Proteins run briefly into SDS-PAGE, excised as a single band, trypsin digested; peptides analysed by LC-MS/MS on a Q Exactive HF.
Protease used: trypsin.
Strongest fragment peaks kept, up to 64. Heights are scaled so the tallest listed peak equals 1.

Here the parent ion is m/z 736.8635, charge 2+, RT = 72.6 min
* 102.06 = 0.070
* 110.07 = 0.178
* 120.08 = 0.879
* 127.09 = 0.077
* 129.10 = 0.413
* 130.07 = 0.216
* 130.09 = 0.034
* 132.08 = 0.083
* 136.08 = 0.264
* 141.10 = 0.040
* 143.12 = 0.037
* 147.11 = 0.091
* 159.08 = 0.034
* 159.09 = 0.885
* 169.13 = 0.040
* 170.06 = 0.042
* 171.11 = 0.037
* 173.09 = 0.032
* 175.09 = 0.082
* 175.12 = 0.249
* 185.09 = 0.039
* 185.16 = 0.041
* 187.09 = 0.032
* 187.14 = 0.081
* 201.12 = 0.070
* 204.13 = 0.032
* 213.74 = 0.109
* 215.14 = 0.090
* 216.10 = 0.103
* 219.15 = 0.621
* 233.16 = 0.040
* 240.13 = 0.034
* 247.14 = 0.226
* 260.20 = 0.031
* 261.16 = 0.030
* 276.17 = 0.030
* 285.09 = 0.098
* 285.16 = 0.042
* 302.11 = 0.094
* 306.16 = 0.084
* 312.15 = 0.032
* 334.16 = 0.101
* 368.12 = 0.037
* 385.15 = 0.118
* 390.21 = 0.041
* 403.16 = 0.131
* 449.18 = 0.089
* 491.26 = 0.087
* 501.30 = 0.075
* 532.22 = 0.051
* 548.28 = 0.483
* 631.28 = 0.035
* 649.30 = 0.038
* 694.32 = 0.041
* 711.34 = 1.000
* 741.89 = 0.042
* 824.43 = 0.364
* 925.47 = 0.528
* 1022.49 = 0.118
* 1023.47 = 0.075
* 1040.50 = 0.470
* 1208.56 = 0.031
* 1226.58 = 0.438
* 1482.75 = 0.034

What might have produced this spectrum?
VFWDTIYGTNTR (99%)

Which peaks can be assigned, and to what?
175.12 y1; 276.17 y2; 390.21 y3; 491.26 y4; 548.28 y5; 711.34 y6; 824.43 y7; 925.47 y8; 1040.50 y9; 1226.58 y10; 247.14 b2; 649.30 b5; 694.32 y6-17; 1022.49 y9-18; 1023.47 y9-17; 1208.56 y10-18; 631.28 b5-18; 219.15 a2; 159.08 int GT; 187.14 int TI-28; 215.14 int TI; 216.10 int TN; 302.11 int WD; 306.16 int FW-28; 334.16 int FW; 385.15 int WDT-18; 403.16 int WDT; 449.18 int FWD; 120.08 immonium F; 136.08 immonium Y; 159.09 immonium W

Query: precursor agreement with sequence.
Computed m/z 736.8621, giving +1.9 ppm error.

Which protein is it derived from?
Uncharacterized protein (DPMN_139118, A0A9D4G5F4), residues 26 to 37.

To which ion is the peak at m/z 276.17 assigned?
The identity of the m/z 276.17 peak is y2: the last 2 residues (TR), charge 1+.

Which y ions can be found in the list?
y1, y2, y3, y4, y5, y6, y7, y8, y9 and y10.